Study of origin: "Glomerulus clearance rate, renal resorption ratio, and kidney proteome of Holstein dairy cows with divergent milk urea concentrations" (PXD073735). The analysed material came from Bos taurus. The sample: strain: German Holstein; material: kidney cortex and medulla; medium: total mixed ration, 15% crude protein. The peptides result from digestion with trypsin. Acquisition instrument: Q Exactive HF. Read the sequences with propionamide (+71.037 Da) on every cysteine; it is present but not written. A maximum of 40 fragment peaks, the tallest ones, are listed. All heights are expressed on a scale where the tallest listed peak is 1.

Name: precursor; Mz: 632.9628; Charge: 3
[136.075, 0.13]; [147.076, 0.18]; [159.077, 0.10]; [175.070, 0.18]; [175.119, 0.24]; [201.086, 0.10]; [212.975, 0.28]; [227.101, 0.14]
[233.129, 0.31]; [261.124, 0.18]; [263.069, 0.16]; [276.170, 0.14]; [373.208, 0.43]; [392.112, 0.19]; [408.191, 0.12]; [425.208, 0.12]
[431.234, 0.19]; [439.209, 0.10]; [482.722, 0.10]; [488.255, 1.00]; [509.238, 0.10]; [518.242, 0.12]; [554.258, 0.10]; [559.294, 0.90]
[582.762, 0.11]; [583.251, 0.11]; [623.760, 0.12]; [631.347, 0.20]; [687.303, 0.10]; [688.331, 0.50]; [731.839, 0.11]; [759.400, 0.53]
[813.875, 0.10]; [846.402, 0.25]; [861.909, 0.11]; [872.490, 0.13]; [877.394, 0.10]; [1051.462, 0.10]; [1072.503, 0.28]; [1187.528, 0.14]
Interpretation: SSPYFKDPESAEAGGAQR - 0.99
Formula: C81H121N23O30
Precursor mass error: +0.8 ppm
Matched intensity: 64%
Bonds covered: 10 of 17
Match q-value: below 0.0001
Species: Bos taurus
Order not fixed by the main ion series: P3-Y4, F5-K6, P8-E9, S10-A11, G15-Q17
Matched peaks: {"136.075": "imm Y", "147.076": "a2+", "159.077": "SA internal", "175.070": "b2+", "175.119": "y1+", "201.086": "AE internal", "227.101": "PE internal", "233.129": "PY-CO internal", "261.124": "PY internal", "276.170": "FK internal", "408.191": "PYF internal", "431.234": "y4+", "488.255": "y5+", "554.258": "YFKD internal", "559.294": "y6+", "688.331": "y7+", "731.839": "y14++", "846.402": "y9+", "861.909": "y16++", "1051.462": "b9+", "1072.503": "y11+", "1187.528": "y12+"}